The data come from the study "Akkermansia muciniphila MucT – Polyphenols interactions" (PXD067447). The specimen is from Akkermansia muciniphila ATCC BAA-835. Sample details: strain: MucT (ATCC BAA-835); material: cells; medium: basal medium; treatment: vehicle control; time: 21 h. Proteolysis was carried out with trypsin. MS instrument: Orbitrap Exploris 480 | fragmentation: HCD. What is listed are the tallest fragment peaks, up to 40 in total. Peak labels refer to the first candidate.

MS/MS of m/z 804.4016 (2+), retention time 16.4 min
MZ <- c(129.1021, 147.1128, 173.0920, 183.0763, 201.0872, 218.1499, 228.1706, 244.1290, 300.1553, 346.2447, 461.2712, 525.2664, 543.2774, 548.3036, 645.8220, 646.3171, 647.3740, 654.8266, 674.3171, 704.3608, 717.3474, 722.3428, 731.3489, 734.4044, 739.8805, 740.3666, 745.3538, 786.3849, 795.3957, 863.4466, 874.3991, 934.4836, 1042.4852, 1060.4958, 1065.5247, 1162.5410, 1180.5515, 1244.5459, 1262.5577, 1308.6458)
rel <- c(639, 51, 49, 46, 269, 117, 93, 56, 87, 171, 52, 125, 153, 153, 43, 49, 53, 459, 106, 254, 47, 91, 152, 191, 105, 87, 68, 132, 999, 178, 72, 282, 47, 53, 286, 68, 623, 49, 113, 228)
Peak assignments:
y1	147.11
y2	218.15
y3	346.24
y4	461.27
y5	548.30
y6	647.37
y7	734.40
y8	863.45
y9	934.48
y10	1065.52
y11	1180.55
y12	1308.65
y12++	654.83
y13++	704.36
y14++	739.88
b2	201.09
b3	300.16
b5	543.28
b6	674.32
b7	745.35
b8	874.40
b10	1060.50
b12	1262.56
b14++	731.35
y1-H2O	129.10
y11-H2O	1162.54
y12-H2O++	645.82
y12-NH3++	646.32
b2-H2O	183.08
b5-H2O	525.27
b10-H2O	1042.49
b12-H2O	1244.55
b14-H2O++	722.34
a2	173.09
precursor-H2O++	795.40
internal-VK	228.17
internal-KD	244.13
Candidate: EAVKDMAESVSDKAK, probability 99%
Calculated mass: 1606.7872 Da
Bond coverage: 14 of 14
Protein match: Uncharacterized protein (Amuc_0883, B2UQI1)
Stretches of unproven order: none